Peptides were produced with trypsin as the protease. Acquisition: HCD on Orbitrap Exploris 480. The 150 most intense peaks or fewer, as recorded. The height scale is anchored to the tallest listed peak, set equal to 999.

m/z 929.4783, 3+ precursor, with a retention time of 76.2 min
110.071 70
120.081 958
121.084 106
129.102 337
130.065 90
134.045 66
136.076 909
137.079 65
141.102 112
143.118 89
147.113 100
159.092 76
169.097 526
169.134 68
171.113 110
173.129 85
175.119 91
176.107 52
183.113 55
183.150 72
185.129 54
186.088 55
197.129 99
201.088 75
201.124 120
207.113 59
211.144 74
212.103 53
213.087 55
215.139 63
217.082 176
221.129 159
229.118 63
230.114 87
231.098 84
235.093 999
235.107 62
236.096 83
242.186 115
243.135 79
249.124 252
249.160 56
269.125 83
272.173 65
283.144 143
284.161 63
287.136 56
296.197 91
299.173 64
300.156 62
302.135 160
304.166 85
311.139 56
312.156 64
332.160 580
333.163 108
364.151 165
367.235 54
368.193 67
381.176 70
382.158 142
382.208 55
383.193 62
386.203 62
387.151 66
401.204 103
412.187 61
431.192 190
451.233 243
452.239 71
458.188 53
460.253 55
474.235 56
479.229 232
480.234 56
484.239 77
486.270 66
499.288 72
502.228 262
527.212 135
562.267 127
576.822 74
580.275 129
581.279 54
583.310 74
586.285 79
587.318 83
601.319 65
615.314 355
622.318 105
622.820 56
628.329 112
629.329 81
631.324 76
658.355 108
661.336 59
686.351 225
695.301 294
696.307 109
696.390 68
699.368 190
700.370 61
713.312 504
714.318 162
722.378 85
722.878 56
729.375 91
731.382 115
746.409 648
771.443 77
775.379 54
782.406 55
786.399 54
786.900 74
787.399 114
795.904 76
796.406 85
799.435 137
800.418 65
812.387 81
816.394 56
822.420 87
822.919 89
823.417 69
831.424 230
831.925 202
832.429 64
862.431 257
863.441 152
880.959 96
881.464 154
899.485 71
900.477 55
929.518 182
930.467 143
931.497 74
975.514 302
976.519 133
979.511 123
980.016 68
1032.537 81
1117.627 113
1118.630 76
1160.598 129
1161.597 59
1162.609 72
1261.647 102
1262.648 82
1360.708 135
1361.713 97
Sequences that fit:
- LKADAEAYLGQTVTEAVITVPAYFTD, very high, 99%
Theoretical neutral mass: 2785.4062 Da; Precursor error: +2.5 ppm; Matched intensity: 69%; Backbone bonds with an ion: 19 of 25; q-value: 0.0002; Precursor neutral mass: 2785.413 Da; Cleavage: one end was not made by the enzyme; Order not shown by the fragments: L1-K2, A3-A5, I18-T19, P21-Y23
Peak identities: 120.081 immonium F; 121.084 immonium F iso1; 134.045 y1; 136.076 immonium Y; 137.079 immonium Y iso1; 141.102 int(PA-CO); 143.118 int(LG-CO); 169.097 int(PA); 169.134 int(VP-CO); 171.113 int(LG); 173.129 int(TV-CO); 183.113 int(TV-H2O); 186.088 int(GQ); 197.129 int(VP); 201.088 int(AE); 201.124 int(TV); 207.113 int(AY-CO); 212.103 int(QT-H2O); 213.087 int(TE-H2O); 215.139 int(IT); 217.082 y2-H2O; 221.129 int(FT-CO); 230.114 int(QT); 231.098 int(TE); 235.093 y2; 235.107 int(AY); 236.096 y2 iso1; 242.186 b2; 249.124 int(FT); 269.125 int(GQT-H2O); 283.144 int(YF-CO); 287.136 int(GQT); 296.197 b3-NH3; 299.173 int(LGQ); 300.156 int(EAV); 302.135 int(TEA); 311.139 int(YF); 332.160 int(PAY); 333.163 int(PAY) iso1; 364.151 y3-H2O; 382.158 y3; 386.203 int(KADA); 387.151 int(ADAE); 401.204 int(VTEA); 412.187 int(YFT); 479.229 int(PAYF); 480.234 int(PAYF) iso1; 499.288 b5; 527.212 y4-H2O; 580.275 int(PAYFT); 581.279 int(PAYFT) iso1; 622.318 b12-H2O²⁺; 622.820 b12-H2O²⁺ iso1; 628.329 b6; 629.329 b6 iso1; 631.324 b12²⁺; 695.301 y6-H2O; 696.307 y6-H2O iso1; 699.368 b7; 700.370 b7 iso1; 713.312 y6; 714.318 y6 iso1; 722.378 b14-H2O²⁺; 722.878 b14-H2O²⁺ iso1; 731.382 b14²⁺; 786.900 b15-H2O²⁺; 787.399 b15-NH3²⁺; 795.904 b15²⁺; 796.406 b15²⁺ iso1; 812.387 y7; 822.420 b16-H2O²⁺; 822.919 b16-H2O²⁺ iso1; 823.417 b16-H2O²⁺ iso2; 831.424 b16²⁺; 831.925 b16²⁺ iso1; 832.429 b16²⁺ iso2; 862.431 b8; 863.441 b8 iso1; 880.959 b17²⁺; 881.464 b17²⁺ iso1; 975.514 b9; 976.519 b9 iso1; 979.511 b19-NH3²⁺; 980.016 b19-NH3²⁺ iso1; 1032.537 b10; 1160.598 b11; 1161.597 b11 iso1; 1162.609 b11 iso2; 1261.647 b12; 1262.648 b12 iso1; 1360.708 b13; 1361.713 b13 iso1